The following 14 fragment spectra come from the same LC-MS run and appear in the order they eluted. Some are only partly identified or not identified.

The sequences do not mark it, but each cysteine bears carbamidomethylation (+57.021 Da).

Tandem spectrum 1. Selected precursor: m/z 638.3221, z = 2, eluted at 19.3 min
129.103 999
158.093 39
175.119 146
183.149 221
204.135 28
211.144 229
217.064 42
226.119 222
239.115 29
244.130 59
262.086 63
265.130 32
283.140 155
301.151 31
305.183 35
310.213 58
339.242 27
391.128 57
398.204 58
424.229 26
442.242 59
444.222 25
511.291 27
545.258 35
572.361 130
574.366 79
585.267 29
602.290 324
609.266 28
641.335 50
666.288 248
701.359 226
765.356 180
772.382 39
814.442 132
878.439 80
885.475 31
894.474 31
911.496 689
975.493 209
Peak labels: 175.12 = y1 +R; 609.27 = y5; 666.29 = y6 +G; 765.36 = y7 +V; 878.44 = y8 +L; 975.49 = y9 +P; 301.15 = b3 +GDK; 398.20 = b4 +P; 511.29 = b5 +L; 158.09 = y1-NH3; 444.22 = y4-CH4SO; 602.29 = y6-CH4SO; 701.36 = y7-CH4SO; 814.44 = y8-CH4SO; 911.50 = y9-CH4SO; 283.14 = b3-H2O; 310.21 = int. PLV; 339.24 = int. KPL
Proposed peptide: GDKPLVGTGM[Oxidation]ER
Conf.: 99%
Formula: C52H90N16O19S
Explained intensity: 52%
Stretches of unproven order: G1-K3, T8-E11
Probable second peptide in the scan: M[Oxidation]NELMAQHTGK, 2+, precursor 638.29. Ions: 204.14 = y2; 262.09 = b2; 305.18 = y3; 391.13 = b3; 442.24 = y4; 641.34 = y6; 772.38 = y7

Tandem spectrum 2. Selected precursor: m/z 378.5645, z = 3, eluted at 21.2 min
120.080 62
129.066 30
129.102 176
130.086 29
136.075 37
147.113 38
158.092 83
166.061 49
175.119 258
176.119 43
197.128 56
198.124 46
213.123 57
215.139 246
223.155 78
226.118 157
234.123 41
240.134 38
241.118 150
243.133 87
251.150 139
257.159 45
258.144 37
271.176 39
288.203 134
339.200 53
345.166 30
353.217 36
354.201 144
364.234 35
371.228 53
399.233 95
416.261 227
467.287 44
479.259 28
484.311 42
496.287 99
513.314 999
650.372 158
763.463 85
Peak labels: 175.12 = y1 +R; 288.20 = y2 +L; 416.26 = y3 +Q; 513.31 = y4 +P; 257.16 = y4^2; 650.37 = y5 +H; 763.46 = y6 +L; 258.14 = b2 +KE; 371.23 = b3 +I; 484.31 = b4 +L; 158.09 = y1-NH3; 271.18 = y2-NH3; 399.23 = y3-NH3; 496.29 = y4-NH3; 240.13 = b2-H2O; 241.12 = b2-NH3; 353.22 = b3-H2O; 354.20 = b3-NH3; 467.29 = b4-NH3; 198.12 = int. PQ-CO; 215.14 = int. EI-CO; 223.16 = int. LH-CO; 226.12 = int. PQ; 243.13 = int. EI; 251.15 = int. LH; 339.20 = int. PQL; 364.23 = int. ILH
Proposed peptide: KEILHPQLR
Conf.: 99%
Formula: C51H88N16O13
Explained intensity: 84%
Stretches of unproven order: K1-E2

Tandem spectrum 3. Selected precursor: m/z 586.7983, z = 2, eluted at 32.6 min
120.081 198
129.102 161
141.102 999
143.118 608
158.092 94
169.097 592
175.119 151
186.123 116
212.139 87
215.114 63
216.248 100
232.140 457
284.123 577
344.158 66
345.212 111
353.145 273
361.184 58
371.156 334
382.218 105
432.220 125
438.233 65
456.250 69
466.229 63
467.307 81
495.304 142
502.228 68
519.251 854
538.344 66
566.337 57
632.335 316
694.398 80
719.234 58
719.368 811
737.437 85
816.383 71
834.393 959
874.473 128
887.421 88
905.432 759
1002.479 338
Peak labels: 175.12 = y1 +R; 519.25 = y4 +QES; 632.34 = y5 +I; 719.37 = y6 +S; 158.09 = y1-NH3; 502.23 = y4-NH3; 456.25 = y8-H2O^2
Proposed peptide: NEPISIQESR
Conf.: 90%
Formula: C48H81N15O19
Explained intensity: 23%
Stretches of unproven order: N1-I4, Q7-S9
Probable second peptide in the scan: RGPAIAQAFDAEGKPTK, 3+, precursor 586.32. Ions: 345.21 = y3; 382.22 = b4; 495.30 = b5; 566.34 = b6; 694.40 = b7

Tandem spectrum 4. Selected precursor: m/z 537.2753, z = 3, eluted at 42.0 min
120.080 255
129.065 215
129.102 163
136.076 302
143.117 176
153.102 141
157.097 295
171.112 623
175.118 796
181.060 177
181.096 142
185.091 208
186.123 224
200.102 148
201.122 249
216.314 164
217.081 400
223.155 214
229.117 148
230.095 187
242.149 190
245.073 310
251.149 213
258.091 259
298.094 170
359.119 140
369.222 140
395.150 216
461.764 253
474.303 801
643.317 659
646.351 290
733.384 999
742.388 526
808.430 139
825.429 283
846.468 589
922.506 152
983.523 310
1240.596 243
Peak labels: 175.12 = y1 +R; 474.30 = y4 +SLV; 646.35 = y6 +GD; 733.38 = y7 +S; 846.47 = y8 +L; 983.52 = y9 +H; 1240.60 = y11 +PC; 171.11 = b2 +LG; 242.15 = b3 +A; 153.10 = b2-H2O; 143.12 = a2; 129.07 = int. GA; 200.10 = int. AQ; 201.12 = int. LS; 223.16 = int. HL-CO; 230.10 = int. PC-CO; 251.15 = int. HL; 258.09 = int. PC; 298.09 = int. CH; 395.15 = int. PCH
Proposed peptide: LGAQPCHLSGDSLVR
Conf.: 99%
Formula: C67H112N22O22S
Explained intensity: 58%
Stretches of unproven order: L1-G2, P5-C6, G10-D11, S12-V14

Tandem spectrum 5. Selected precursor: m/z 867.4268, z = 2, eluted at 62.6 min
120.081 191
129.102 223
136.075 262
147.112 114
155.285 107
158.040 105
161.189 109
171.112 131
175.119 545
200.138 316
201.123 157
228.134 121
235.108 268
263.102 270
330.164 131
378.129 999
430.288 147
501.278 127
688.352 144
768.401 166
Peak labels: 175.12 = y1 +R; 430.29 = y3 +VR; 263.10 = b2 +DF; 378.13 = b3 +D; 768.40 = y6-NH3; 235.11 = a2; 120.08 = F immonium
Proposed peptide: DFDIATNATPEEVRR
Conf.: 90%
Formula: C73H116N22O27
Explained intensity: 56%
Stretches of unproven order: D1-F2, I4-E12, V13-R14

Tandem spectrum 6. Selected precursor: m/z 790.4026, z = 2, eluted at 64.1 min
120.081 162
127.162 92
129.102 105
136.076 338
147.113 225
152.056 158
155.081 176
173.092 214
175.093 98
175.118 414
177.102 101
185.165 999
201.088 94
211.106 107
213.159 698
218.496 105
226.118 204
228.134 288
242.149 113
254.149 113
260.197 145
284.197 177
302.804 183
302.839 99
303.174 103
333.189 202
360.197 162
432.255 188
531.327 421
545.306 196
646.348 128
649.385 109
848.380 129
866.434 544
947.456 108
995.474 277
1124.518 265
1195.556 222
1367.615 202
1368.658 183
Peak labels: 175.12 = y1 +R; 333.19 = y3 +GT; 432.26 = y4 +V; 531.33 = y5 +V; 646.35 = y6 +D; 866.43 = y8 +GY; 995.47 = y9 +E; 1124.52 = y10 +E; 1195.56 = y11 +A; 213.16 = b2 +LV; 284.20 = b3 +A; 185.17 = a2; 155.08 = int. AT-H2O; 173.09 = int. AT; 201.09 = int. AE; 136.08 = Y immonium
Proposed peptide: LVATAEEGYDVVGTR
Conf.: 99%
Formula: C68H110N18O25
Explained intensity: 61%
Stretches of unproven order: L1-V2, G8-Y9, G13-T14

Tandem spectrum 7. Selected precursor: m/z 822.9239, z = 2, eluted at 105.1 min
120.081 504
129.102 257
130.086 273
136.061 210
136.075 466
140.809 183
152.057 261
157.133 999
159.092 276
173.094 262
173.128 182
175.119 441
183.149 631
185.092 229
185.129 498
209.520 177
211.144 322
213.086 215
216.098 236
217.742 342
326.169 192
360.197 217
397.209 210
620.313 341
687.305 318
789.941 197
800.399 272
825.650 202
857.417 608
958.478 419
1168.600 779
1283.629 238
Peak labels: 175.12 = y1 +R; 360.20 = y3 +QG; 620.31 = y5 +PY; 185.13 = b2 +AI; 800.40 = y7-CH4SO; 958.48 = y9-CH4SO; 157.13 = a2; 326.17 = int. IDP; 136.08 = Y immonium
Proposed peptide: AIIDPLTGPM[Oxidation]PYQGR
Conf.: 90%
Formula: C73H117N19O22S
Explained intensity: 35%
Stretches of unproven order: A1-I2, I3-M10, P11-Y12, Q13-G14

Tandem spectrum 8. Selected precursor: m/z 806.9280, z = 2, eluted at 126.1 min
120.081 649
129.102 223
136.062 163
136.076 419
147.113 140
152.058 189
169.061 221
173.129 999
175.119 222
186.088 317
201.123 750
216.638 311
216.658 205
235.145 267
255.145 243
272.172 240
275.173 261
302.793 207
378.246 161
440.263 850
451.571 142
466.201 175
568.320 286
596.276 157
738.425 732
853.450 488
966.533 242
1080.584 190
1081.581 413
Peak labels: 175.12 = y1 +R; 272.17 = y2 +P; 440.26 = y4 +PA; 568.32 = y5 +Q; 738.43 = y7 +GI; 853.45 = y8 +D; 966.53 = y9 +L; 1080.58 = y10 +N; 201.12 = b2 +SL; 255.15 = y2-NH3; 173.13 = a2; 186.09 = int. GQ; 120.08 = F immonium
Proposed peptide: SLGQFNLDGIQPAPR
Conf.: 99%
Formula: C71H113N21O22
Explained intensity: 63%
Stretches of unproven order: S1-L2, G3-F5, G9-I10, P12-A13

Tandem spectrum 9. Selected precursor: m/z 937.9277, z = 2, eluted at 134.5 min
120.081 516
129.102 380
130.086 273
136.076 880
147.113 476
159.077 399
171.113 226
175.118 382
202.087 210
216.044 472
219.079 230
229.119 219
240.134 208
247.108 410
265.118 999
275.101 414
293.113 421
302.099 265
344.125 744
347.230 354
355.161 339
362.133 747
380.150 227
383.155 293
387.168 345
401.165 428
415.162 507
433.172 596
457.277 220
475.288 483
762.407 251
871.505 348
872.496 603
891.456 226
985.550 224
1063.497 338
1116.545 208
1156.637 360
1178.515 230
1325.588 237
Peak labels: 147.11 = y1 +K; 347.23 = y3 +SL; 475.29 = y4 +Q; 762.41 = y6 +TW; 891.46 = y7 +E; 1063.50 = y9 +GD; 1178.52 = y10 +D; 1325.59 = y11 +F; 293.11 = b2 +EY; 380.15 = b3 +S; 129.10 = y1-H2O; 130.09 = y1-NH3; 457.28 = y4-H2O; 275.10 = b2-H2O; 362.13 = b3-H2O; 433.17 = b4-H2O; 265.12 = a2; 159.08 = int. SA; 171.11 = int. AV; 302.10 = int. GDE; 120.08 = F immonium; 136.08 = Y immonium
Proposed peptide: EYSAVFDGDETWQSLK
Conf.: 99%
Formula: C84H119N19O30
Explained intensity: 58%
Stretches of unproven order: E1-Y2, A4-V5, G8-D9, T11-W12, S14-L15

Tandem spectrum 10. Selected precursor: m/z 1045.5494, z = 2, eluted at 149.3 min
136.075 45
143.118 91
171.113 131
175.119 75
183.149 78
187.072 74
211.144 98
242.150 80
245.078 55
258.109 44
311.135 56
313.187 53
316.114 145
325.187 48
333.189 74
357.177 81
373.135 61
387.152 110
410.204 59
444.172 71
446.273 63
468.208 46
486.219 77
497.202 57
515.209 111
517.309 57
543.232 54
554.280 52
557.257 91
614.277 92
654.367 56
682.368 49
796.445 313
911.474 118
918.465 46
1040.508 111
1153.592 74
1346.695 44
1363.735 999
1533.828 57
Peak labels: 175.12 = y1 +R; 333.19 = y3 +GT; 446.27 = y4 +I; 517.31 = y5 +A; 654.37 = y6 +H; 796.45 = y8 +AA; 911.47 = y9 +D; 1040.51 = y10 +E; 1153.59 = y11 +I; 1363.74 = y13 +PL; 682.37 = y13^2; 1533.83 = y15 +GI; 171.11 = b2 +AV; 242.15 = b3 +A; 357.18 = b4 +D; 486.22 = b5 +E; 557.26 = b6 +A; 614.28 = b7 +G; 1346.70 = y13-NH3; 468.21 = b5-H2O; 143.12 = a2; 183.15 = int. IP-CO; 187.07 = int. AD; 211.14 = int. IP; 245.08 = int. DE; 258.11 = int. EAG; 316.11 = int. ADE; 373.14 = int. DEAG; 387.15 = int. ADEA
Proposed peptide: AVADEAGIPLIEDAAHAIGTR
Conf.: 99%
Formula: C90H148N26O31
Explained intensity: 84%
Stretches of unproven order: A1-V2, P9-L10, G19-T20

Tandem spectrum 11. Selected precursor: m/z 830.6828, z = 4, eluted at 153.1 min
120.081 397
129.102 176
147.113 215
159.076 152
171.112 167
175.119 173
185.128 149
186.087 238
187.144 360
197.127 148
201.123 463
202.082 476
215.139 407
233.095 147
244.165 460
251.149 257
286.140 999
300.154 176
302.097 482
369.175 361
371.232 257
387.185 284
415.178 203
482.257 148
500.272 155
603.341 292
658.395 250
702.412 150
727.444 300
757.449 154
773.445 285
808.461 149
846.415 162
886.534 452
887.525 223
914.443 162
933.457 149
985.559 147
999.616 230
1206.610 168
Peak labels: 147.11 = y1 +K; 244.17 = y2 +P; 808.46 = y7; 171.11 = b2 +IG; 286.14 = b3 +D; 500.27 = b5 +IT; 914.44 = b9; 129.10 = y1-H2O; 482.26 = b5-H2O; 300.15 = int. DAL; 302.10 = int. DDA; 387.19 = int. GDIT
Proposed peptide: IGDITLDDALAPGEYRPLTEEEINSIHLPK
Conf.: 60%

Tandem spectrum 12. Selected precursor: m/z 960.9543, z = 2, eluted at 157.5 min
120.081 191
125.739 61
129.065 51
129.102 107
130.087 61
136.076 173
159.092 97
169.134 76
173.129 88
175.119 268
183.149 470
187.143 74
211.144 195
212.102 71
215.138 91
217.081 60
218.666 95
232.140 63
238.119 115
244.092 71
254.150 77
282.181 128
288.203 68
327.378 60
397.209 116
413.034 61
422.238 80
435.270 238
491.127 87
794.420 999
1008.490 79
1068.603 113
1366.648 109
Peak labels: 175.12 = y1 +R; 288.20 = y2 +I; 435.27 = y3 +F; 794.42 = y6 +PFD; 238.12 = b3-H2O; 422.24 = b5-H2O; 183.15 = int. PL-CO; 211.14 = int. PL; 244.09 = int. NE; 282.18 = int. PLA; 397.21 = int. PLAD; 120.08 = F immonium
Proposed peptide: GTPLADNEDVDPFDFIR
Conf.: 90%
Formula: C85H125N21O30
Explained intensity: 63%
Stretches of unproven order: G1-D11, P12-D14

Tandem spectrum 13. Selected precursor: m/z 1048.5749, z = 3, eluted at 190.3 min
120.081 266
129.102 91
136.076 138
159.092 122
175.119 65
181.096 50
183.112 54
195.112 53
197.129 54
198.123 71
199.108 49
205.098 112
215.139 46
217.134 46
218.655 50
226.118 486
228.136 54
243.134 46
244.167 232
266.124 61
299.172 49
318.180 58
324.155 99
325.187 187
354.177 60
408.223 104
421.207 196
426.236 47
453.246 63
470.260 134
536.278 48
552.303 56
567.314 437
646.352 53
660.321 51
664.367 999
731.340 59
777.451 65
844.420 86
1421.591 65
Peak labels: 244.17 = y2 +PK; 470.26 = y4 +PE; 567.31 = y5 +P; 664.37 = y6 +P; 777.45 = y7 +L; 205.10 = b2 +FG; 318.18 = b3 +L; 129.10 = y1-H2O; 646.35 = y6-H2O; 195.11 = int. PP; 197.13 = int. TI-H2O; 198.12 = int. PQ-CO; 215.14 = int. TI; 226.12 = int. PQ; 228.14 = int. QV; 243.13 = int. LE; 299.17 = int. ANL; 324.16 = int. PPE; 325.19 = int. PQV; 421.21 = int. PPPE; 426.24 = int. PQVT; 120.08 = F immonium; 136.08 = Y immonium
Proposed peptide: FGLPQVTISSLAHYAGAILEANLLPPPEPK
Conf.: 60%

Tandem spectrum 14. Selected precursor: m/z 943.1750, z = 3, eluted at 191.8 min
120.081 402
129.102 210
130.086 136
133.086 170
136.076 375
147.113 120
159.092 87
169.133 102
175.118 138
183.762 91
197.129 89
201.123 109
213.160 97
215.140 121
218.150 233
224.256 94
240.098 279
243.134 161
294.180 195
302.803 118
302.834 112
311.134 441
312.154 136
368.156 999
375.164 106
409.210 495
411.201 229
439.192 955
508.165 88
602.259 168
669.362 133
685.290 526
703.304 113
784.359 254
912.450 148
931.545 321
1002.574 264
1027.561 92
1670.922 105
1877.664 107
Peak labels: 147.11 = y1 +K; 218.15 = y2 +A; 931.55 = y9; 1002.57 = y10 +A; 1670.92 = y16; 240.10 = b2 +[Gln->pyro-Glu]-QQ; 311.13 = b3 +A; 368.16 = b4 +G; 439.19 = b5 +A; 602.26 = b6 +Y; 703.30 = b7 +T; 129.10 = y1-H2O; 130.09 = y1-NH3; 201.12 = y2-NH3; 685.29 = b7-H2O; 784.36 = b8-H2O; 411.20 = a5; 169.13 = int. PV-CO; 197.13 = int. PV; 213.16 = int. VI; 215.14 = int. LT; 243.13 = int. IE; 294.18 = int. PPV; 312.15 = int. PVD; 409.21 = int. PPVD; 669.36 = int. PPVDFL; 120.08 = F immonium; 136.08 = Y immonium
Proposed peptide: [Gln->pyro-Glu]-QQAGAYTVIEIPPVDFLAGDLTTLIAK
Conf.: 90%
Formula: C131H207N29O40
Explained intensity: 85%
Stretches of unproven order: Q1-Q2, V8-I11, P12-L17, G19-I25

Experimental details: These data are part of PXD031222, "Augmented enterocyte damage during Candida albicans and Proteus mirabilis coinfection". The study covers Candida albicans and Proteus mirabilis HI4320. Recorded for this sample: strain: HI4320; medium: KBM cell culture medium; treatment: none (unconditioned medium); time: 5 h. Digestion was done with trypsin. MS used: Q Exactive HF.